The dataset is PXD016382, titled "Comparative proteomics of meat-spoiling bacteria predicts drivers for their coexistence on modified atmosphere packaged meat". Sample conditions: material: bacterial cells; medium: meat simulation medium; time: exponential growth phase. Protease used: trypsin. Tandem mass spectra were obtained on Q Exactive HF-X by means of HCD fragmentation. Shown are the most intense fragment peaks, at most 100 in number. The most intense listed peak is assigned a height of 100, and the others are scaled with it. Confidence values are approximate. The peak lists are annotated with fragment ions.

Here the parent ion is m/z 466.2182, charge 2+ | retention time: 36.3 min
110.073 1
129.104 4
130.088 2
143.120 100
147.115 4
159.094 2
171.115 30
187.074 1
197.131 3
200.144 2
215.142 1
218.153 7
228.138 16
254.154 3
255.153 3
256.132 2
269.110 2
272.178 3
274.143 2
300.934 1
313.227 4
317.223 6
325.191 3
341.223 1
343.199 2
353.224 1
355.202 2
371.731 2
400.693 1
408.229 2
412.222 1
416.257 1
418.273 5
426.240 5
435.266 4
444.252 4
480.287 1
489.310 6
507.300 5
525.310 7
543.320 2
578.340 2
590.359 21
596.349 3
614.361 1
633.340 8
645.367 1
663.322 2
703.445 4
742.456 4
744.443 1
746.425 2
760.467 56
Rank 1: no confident match